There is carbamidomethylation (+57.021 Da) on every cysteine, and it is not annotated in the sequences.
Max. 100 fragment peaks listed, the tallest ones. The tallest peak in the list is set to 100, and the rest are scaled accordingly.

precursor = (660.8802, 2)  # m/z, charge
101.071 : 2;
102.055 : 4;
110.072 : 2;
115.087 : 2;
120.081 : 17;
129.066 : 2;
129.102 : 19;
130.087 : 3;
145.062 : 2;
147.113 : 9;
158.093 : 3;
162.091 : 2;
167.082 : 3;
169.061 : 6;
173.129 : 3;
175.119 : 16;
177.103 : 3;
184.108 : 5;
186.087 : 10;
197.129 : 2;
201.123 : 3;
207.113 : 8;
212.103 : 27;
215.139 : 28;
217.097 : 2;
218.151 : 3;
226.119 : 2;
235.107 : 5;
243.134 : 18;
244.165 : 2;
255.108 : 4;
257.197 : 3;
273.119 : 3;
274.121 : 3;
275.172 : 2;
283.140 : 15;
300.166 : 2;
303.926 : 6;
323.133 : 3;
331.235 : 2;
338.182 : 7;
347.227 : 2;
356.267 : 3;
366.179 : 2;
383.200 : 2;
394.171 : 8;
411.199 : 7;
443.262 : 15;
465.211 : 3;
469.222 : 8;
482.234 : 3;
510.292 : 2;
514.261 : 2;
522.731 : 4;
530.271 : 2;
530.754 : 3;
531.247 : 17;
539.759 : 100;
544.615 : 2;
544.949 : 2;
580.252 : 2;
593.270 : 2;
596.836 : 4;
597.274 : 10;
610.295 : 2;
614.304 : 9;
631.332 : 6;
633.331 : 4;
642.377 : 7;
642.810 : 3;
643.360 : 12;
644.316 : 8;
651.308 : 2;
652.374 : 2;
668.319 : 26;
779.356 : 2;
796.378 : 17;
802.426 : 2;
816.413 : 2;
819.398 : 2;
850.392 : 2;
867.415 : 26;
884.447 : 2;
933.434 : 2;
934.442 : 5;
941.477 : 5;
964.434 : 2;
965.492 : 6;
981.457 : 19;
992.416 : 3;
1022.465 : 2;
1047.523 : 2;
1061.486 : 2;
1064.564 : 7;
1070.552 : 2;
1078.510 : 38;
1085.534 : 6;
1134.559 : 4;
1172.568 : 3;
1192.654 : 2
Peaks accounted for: 147.113 [y1 +K]; 218.151 [y2 +A]; 331.235 [y3 +I]; 802.426 [y7]; 965.492 [y8 +Y]; 1064.564 [y9 +V]; 1192.654 [y10 +K]; 596.836 [y10++]; 257.197 [b2 +KK]; 356.267 [b3 +V]; 129.102 [y1-H2O]; 130.087 [y1-NH3]; 201.123 [y2-NH3]; 1047.523 [y9-NH3]; 652.374 [p-NH3++]; 102.055 [imm E]
Leading candidate: KKVYDLNEIAK
Confidence in the match: good, 90%
Chemical formula: C60H101N15O18; Calculated mass: 1319.7449 Da; Explained intensity: 10%; Bonds covered: 7 of 10; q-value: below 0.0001; Precursor neutral mass: 1319.746 Da; Residues the ladder does not order: D5-E8

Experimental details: organism=Mus musculus. Recorded for this sample: genotype: wild type; health: healthy. The digestion used trypsin. Measured on Q Exactive HF-X (HCD).